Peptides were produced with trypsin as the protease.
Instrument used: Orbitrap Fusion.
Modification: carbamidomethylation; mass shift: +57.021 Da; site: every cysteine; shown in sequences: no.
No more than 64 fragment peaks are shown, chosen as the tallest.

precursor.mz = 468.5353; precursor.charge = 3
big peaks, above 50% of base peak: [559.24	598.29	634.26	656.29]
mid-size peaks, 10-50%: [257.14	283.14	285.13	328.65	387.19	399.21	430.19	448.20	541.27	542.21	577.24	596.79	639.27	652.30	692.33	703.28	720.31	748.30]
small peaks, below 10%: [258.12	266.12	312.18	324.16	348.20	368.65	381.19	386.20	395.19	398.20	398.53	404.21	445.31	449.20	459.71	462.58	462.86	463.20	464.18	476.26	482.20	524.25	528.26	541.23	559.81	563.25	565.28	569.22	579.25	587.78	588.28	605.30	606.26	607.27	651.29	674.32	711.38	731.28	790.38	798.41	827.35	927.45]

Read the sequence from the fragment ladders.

The neutral mass of the precursor (m/z 468.5353, 3+) is 1402.584 Da.

Starting from water plus a proton (19.018), the y series reads from the C-terminus:
y2 312.18: +293.16 = a gap that could be H + R
y3 399.21: +87.03 = S
y4 559.24: +160.03 = C(+57.02)
y5 656.29: +97.05 = P
y7 827.35: +171.06 = a gap that could be G + N
How far from the last y ion to MH+? 576.24 = a gap (residues unknown)

Reading from the N-terminal end, the b series starts at a proton (1.007):
b2 285.13: +284.12 = a gap that could be F + H
b3 448.20: +163.07 = Y
b4 577.24: +129.04 = E
b5 634.26: +57.02 = G
b6 748.30: +114.04 = N

That gives (284.12 Da)YEGNPCS(293.16 Da); these steps do not settle the rest.

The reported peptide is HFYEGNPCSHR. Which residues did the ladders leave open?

The gap of 284.12 is HF, calculated 284.127.
The gap of 293.16 is HR, calculated 293.160.
Calculated mass 1402.584 Da; observed 1402.584 Da.

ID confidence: almost certain
Peaks accounted for:
312.18: y2
399.21: y3
559.24: y4
656.29: y5
328.65: y5 2+
827.35: y7
285.13: b2
448.20: b3
577.24: b4
634.26: b5
748.30: b6
541.23: y4-H2O
542.21: y4-NH3
639.27: y5-NH3
430.19: b3-H2O
731.28: b6-NH3
257.14: a2
606.26: a5
462.86: precursor-NH3 3+
463.20: precursor-NH3 3+ isotope